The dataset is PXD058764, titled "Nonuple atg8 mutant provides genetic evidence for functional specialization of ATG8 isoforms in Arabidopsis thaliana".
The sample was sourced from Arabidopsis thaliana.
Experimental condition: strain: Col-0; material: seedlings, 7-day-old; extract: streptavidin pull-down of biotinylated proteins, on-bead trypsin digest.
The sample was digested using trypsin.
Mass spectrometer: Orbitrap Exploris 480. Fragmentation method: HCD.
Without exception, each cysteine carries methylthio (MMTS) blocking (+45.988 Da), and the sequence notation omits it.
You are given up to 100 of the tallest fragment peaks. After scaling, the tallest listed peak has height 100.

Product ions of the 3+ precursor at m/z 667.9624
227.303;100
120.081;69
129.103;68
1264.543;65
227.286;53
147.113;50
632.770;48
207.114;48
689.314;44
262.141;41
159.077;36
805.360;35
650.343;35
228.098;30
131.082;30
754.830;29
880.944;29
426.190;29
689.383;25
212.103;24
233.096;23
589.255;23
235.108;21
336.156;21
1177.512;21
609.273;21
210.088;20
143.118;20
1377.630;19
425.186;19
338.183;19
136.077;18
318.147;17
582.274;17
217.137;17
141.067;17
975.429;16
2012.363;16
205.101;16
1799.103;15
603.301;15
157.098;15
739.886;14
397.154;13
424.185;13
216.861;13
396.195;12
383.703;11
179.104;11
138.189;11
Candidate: GTSFTMISDSCHSGGLIDK (near certain, 99%)
PTMs: only the fixed ones
Elemental formula: C82H132N22O30S3
Calculated monoisotopic mass: 2000.8642 Da
Precursor error: +0.6 ppm
Bond coverage: 10 of 18
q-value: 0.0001
Observed mass: 2000.865 Da
Explained peaks: imm(F) = 120.081, y1-H2O = 129.103, y12 = 1264.543, y1 = 147.113, y12^2 = 632.770, SF-CO internal = 207.114, y13^2 = 689.314, y2 = 262.141, b2 = 159.077, y15^2 = 805.360, b3-H2O = 228.098, a2 = 131.082, y14^2 = 754.830, y7 = 689.383, TM internal = 233.096, y11^2 = 589.255, SF internal = 235.108, TSF internal = 336.156, y11 = 1177.512, y13 = 1377.630, TSF-H2O internal = 318.147, b2-H2O = 141.067, y9 = 975.429, TM-CO internal = 205.101